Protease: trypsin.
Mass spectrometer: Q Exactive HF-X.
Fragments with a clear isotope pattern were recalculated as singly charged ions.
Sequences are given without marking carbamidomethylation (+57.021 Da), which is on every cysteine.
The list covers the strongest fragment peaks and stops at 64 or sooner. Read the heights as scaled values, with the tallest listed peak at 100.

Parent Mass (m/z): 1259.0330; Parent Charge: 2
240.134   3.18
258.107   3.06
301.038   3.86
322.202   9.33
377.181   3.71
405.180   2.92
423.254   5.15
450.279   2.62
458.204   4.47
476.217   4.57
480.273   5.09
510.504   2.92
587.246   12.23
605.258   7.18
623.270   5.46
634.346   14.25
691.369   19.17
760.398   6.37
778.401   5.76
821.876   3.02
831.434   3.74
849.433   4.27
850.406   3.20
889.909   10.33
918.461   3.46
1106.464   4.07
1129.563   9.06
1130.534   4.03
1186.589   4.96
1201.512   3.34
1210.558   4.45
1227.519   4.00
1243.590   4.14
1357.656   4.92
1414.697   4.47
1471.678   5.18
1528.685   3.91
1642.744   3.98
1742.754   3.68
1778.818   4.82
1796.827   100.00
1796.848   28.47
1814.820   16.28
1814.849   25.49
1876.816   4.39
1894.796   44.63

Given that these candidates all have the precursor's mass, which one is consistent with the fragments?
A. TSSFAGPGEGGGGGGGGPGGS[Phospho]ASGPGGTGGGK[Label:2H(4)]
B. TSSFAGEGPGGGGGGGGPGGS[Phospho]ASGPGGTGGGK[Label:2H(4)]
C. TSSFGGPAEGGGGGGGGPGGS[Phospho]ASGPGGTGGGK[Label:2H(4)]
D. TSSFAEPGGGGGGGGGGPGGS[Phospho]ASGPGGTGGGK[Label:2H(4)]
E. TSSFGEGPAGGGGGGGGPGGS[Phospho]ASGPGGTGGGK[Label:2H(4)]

Answer: D

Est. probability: 0.95
Peak identities:
- 258.107: b_3-H2O
- 322.202: y_4
- 405.180: b_4-H2O
- 423.254: y_5
- 476.217: b_5-H2O
- 480.273: y_6
- 605.258: b_6-H2O
- 623.270: b_6
- 634.346: y_8
- 691.369: y_9
- 760.398: y_10-H2O
- 778.401: y_10
- 821.876: y_24-H3PO4++
- 831.434: y_11-H2O
- 849.433: y_11
- 918.461: y_12-H3PO4
- 1129.563: y_15-H3PO4
- 1186.589: y_16-H3PO4
- 1227.519: y_15
- 1243.590: y_17-H3PO4
- 1357.656: y_19-H3PO4
- 1471.678: y_21-H3PO4
- 1528.685: y_22-H3PO4
- 1642.744: y_24-H3PO4
- 1796.827: y_26-H3PO4
- 1876.816: y_26-H2O
- 1894.796: y_26